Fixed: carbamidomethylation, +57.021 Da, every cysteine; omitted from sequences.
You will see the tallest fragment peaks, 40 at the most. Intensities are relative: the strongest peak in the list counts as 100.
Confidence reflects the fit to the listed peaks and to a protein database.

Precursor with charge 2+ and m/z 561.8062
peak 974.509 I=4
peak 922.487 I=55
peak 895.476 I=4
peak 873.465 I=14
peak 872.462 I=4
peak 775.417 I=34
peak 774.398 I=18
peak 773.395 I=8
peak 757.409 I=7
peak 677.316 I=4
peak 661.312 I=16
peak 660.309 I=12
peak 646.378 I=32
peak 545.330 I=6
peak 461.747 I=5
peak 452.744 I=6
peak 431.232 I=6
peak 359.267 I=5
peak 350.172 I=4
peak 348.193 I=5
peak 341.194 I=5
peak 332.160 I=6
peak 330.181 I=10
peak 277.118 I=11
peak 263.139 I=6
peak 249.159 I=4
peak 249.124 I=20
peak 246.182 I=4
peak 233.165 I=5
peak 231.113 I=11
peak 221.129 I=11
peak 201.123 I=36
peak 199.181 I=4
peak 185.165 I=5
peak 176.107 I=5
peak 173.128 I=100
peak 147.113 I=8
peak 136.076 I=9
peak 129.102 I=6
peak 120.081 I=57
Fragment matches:
ion	m/z
y1	147.113
y2	246.182
y3	359.267
y5	545.330
y6	646.378
y7	775.417
y8	922.487
y8++	461.747
b2	201.123
b3	348.193
y1-H2O	129.102
y7-H2O	757.409
y8-H2O++	452.744
b3-H2O	330.181
a2	173.128
internal-FE-CO	249.124
internal-FE	277.118
imm. F	120.081
Top hit: SLFETADLVK
Match confidence: 99%
Calculated mass: 1121.5968 Da
Precursor error: +0.9 ppm
Share of listed intensity explained: 71%
Backbone bonds with an ion: 7 of 9
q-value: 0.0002
Measured neutral mass: 1121.598 Da
Stretches of unproven order: S1-L2, A6-D7

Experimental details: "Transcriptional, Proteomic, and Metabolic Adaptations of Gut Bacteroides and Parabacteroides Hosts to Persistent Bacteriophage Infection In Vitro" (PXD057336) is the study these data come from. Peptides were produced with trypsin as the protease. Setup: Orbitrap Exploris 480, HCD.